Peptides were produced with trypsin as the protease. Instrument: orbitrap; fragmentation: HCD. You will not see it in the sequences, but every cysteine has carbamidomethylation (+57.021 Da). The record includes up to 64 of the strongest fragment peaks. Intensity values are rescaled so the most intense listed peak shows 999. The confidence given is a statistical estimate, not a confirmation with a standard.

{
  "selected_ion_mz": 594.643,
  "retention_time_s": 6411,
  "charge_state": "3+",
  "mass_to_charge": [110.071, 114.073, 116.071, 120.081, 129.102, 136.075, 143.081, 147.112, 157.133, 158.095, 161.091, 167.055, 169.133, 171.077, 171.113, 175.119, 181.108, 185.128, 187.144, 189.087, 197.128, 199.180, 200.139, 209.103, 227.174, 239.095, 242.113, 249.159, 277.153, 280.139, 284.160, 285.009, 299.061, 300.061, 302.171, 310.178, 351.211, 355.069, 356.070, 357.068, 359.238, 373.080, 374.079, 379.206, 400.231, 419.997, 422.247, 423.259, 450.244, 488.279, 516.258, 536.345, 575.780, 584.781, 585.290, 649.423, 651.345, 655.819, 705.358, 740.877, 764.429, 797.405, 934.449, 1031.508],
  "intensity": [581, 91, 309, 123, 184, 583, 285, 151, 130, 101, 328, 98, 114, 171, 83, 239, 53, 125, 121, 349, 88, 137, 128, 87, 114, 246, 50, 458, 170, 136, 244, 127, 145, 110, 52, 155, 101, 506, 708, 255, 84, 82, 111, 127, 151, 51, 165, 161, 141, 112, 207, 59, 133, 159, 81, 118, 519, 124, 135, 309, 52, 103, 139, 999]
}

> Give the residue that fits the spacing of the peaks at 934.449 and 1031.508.
The separation is 97.059, consistent with proline (P) at residue mass 97.053.

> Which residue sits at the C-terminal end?
Arginine, R.

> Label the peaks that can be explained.
110.071 -> Imm-H; 161.091 -> a2; 171.077 -> b2-H2O; 175.119 -> y1; 189.087 -> b2; 280.139 -> int AAH; 284.160 -> b3-H2O; 302.171 -> b3; 379.206 -> int VAAH; 516.258 -> y10^2+; 575.780 -> y11-H2O^2+; 584.781 -> y11^2+; 655.819 -> y13^2+; 705.358 -> y14^2+; 740.877 -> y15^2+; 934.449 -> y9; 1031.508 -> y10

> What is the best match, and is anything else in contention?
STIAVAAHPGGSNTELTR
Match confidence: 0.99
Could also be: none

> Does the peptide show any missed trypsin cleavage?
The peptide contains none.

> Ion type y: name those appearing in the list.
y1, y9, y10, y11, y13, y14 and y15.